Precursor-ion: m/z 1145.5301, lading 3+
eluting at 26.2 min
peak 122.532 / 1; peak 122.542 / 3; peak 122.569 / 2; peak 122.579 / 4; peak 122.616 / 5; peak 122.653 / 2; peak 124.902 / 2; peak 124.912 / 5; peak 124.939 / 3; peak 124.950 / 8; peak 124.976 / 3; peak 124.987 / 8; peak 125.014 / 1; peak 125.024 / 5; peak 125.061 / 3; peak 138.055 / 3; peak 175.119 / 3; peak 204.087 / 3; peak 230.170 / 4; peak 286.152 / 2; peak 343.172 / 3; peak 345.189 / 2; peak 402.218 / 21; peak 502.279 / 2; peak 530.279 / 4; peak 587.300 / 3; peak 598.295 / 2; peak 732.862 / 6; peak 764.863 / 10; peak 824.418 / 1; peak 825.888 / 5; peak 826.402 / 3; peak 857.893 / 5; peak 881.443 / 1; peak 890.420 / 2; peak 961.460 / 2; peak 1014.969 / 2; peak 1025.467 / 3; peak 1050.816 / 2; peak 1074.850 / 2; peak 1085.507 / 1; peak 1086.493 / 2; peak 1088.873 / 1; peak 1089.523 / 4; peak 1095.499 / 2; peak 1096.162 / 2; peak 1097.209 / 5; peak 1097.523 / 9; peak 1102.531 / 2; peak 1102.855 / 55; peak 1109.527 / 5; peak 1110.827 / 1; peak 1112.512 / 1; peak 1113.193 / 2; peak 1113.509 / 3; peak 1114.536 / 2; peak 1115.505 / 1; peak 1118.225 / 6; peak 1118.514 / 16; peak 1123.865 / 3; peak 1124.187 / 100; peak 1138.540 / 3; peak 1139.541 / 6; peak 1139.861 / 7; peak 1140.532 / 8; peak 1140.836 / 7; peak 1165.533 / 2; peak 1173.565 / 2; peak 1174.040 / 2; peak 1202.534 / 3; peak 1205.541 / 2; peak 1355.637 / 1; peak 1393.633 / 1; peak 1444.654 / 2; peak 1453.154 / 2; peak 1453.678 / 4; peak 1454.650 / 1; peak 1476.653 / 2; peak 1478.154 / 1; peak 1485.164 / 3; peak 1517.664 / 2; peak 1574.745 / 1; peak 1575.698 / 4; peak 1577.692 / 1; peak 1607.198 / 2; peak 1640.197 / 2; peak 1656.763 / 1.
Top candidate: (tmt)-GDQGPM(ox)GHQGPVGQEGEPGRPGS(ph)PGLPGM(ox)PGR (prob. 0.80)
Interpreted peaks: y1 (175.119) | cleaved tag (230.170) | b2 (402.218) | a3 (502.279) | b3 (530.279) | b4 (587.300) | y15-CH4SO++ (732.862) | y15++ (764.863) | b7-CH4SO (824.418) | y17-CH4SO++ (825.888) | y17++ (857.893) | y20++ (1014.969) | b8 (1025.467) | b9-CH4SO (1089.523) | parent-CH4SO+++ (1124.187) | parent-H2O+++ (1139.541) | parent-NH3+++ (1139.861) | y24++ (1205.541) | y29-NH3++ (1444.654) | y29++ (1453.154) | b14-NH3 (1574.745)

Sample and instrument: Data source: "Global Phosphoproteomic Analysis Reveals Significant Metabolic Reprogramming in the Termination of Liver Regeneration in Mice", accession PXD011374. The sample derives from Mus musculus. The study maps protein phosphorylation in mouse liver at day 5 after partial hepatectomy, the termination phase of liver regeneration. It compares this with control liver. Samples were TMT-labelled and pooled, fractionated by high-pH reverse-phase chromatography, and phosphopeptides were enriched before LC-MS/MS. Liver lysed in 8 M urea, reduced, alkylated and trypsin-digested. Peptides TMT-labelled and pooled, fractionated by high-pH reverse-phase HPLC into 12 fractions, IMAC phosphopeptide enrichment, then LC-MS/MS on a Q Exactive Plus. Conditions of this sample: material: liver; extract: phosphopeptides (IMAC enrichment). Proteins were cut into peptides with trypsin. Instrument and fragmentation method: Q Exactive Plus, HCD.